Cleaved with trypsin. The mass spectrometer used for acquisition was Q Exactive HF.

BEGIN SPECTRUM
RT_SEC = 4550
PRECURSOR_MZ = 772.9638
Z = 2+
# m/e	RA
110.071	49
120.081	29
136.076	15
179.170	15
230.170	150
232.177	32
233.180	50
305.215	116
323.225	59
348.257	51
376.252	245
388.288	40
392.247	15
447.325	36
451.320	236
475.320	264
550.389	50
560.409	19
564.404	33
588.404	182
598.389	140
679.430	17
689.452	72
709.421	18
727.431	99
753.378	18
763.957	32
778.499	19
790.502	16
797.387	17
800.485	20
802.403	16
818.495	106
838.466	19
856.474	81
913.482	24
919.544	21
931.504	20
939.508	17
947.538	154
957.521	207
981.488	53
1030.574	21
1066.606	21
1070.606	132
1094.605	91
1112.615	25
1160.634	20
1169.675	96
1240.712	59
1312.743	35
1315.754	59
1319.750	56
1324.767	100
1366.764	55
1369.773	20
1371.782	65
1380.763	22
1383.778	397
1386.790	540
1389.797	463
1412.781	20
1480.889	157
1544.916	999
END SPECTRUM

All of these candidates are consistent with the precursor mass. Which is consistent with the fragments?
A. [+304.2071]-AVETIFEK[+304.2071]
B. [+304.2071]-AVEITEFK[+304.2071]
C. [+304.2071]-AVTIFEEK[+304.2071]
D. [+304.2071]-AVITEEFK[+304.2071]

It's D: [+304.2071]-AVITEEFK[+304.2071]. How many b and y ions match? 8 for A, 10 for B, 8 for C and 14 for D.

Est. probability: 0.99
Peak identities: y1 at 451.320; y2 at 598.389; y3 at 727.431; y4 at 856.474; y5 at 957.521; y6 at 1070.606; y7 at 1169.675; b1 at 376.252; b2 at 475.320; b3 at 588.404; b4 at 689.452; b5 at 818.495; b6 at 947.538; b7 at 1094.605; y3-H2O at 709.421; y4-H2O at 838.466; y5-H2O at 939.508; b5-H2O at 800.485; a1 at 348.257; a2 at 447.325; a3 at 560.409; a5 at 790.502; a6 at 919.544; a7 at 1066.606; p-H2O²⁺ at 763.957; p at 1544.916; imm F at 120.081; tag ion at 305.215